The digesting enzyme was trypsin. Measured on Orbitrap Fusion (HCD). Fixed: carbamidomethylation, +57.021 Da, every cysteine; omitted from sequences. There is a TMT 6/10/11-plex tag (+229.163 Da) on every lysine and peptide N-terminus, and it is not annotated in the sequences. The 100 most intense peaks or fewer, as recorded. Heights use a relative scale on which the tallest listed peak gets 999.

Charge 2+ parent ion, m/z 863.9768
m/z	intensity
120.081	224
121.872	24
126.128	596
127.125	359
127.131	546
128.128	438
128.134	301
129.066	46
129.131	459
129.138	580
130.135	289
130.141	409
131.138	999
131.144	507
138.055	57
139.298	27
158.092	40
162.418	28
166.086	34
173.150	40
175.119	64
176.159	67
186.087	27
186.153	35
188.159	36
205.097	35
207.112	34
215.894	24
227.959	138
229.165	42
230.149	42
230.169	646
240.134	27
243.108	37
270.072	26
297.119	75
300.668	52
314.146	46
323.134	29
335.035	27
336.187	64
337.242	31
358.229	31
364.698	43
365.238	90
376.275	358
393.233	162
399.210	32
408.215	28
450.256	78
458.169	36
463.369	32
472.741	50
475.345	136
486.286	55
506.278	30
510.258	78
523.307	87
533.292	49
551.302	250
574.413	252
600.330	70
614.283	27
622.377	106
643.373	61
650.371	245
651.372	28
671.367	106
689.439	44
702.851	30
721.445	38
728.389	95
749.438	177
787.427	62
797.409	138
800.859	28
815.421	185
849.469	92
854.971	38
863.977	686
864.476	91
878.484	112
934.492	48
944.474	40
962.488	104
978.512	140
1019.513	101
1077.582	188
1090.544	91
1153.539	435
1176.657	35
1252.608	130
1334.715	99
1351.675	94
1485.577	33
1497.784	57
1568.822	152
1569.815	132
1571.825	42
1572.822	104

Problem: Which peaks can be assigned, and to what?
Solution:
| m/z | ion |
|---|---|
| 126.13 | reporter ion |
| 127.13 | reporter ion |
| 127.13 | reporter ion |
| 128.13 | reporter ion |
| 128.13 | reporter ion |
| 129.13 | reporter ion |
| 129.14 | reporter ion |
| 130.14 | reporter ion |
| 130.14 | reporter ion |
| 131.14 | reporter ion |
| 131.14 | reporter ion |
| 230.17 | intact tag |
| 365.24 | a1 |
| 376.28 | y1 |
| 393.23 | b1 |
| 450.26 | b2 |
| 475.35 | y2 |
| 523.31 | a3 |
| 533.29 | b3-H2O |
| 551.30 | b3 |
| 574.41 | y3 |
| 622.38 | a4 |
| 650.37 | b4 |
| 651.37 | b4 isotope |
| 689.44 | y4 |
| 721.45 | a5 |
| 749.44 | b5 |
| 849.47 | y5 |
| 854.97 | prec-H2O^2+ |
| 863.98 | prec^2+ |
| 864.48 | prec^2+ isotope |
| 878.48 | b6 |
| 978.51 | y6 |
| 1077.58 | y7 |
| 1153.54 | b8 |
| 1176.66 | y8 |
| 1252.61 | b9 |
| 1334.72 | y10 |
| 1351.68 | b10 |

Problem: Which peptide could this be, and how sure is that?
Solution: YGTVVECDVVK (confidence 0.99)

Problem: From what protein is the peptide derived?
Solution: RNA-binding protein lark (lark, Q94901), residues 30 to 40.

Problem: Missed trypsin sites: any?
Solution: Missed cleavages: none.

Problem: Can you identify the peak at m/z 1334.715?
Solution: You are looking at y10 at m/z 1334.715, which corresponds to the last 10 residues (GTVVECDVVK), charge 1+.